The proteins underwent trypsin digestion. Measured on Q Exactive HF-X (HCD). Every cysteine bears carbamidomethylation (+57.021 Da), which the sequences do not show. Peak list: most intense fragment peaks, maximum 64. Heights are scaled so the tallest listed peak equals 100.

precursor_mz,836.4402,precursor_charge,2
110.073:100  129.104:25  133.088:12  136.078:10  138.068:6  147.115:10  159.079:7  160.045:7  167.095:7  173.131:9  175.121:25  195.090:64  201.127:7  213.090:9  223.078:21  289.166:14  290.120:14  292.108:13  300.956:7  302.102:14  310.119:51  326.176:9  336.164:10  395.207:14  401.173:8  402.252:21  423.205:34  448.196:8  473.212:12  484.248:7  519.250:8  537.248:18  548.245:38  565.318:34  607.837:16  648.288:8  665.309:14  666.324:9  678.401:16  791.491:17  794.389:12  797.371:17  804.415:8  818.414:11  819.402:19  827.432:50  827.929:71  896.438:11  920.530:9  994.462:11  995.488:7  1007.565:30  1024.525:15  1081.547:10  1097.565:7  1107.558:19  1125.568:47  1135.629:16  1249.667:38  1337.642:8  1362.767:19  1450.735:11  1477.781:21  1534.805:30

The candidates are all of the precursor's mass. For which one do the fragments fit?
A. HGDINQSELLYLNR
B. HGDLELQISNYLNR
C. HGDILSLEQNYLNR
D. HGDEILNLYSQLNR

The answer is A.

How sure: 99%
What each peak is: [(110.073, "H immonium"), (136.078, "Y immonium"), (167.095, "a2"), (175.121, "y1"), (195.090, "b2"), (289.166, "y2"), (292.108, "b3-H2O"), (310.119, "b3"), (395.207, "a4"), (402.252, "y3"), (423.205, "b4"), (537.248, "b5"), (565.318, "y4"), (648.288, "b6-NH3"), (665.309, "b6"), (678.401, "y5"), (791.491, "y6"), (827.432, "precursor-H2O 2+"), (827.929, "precursor-NH3 2+"), (920.530, "y7"), (1007.565, "y8"), (1107.558, "b10"), (1135.629, "y9"), (1249.667, "y10"), (1362.767, "y11"), (1477.781, "y12"), (1534.805, "y13")]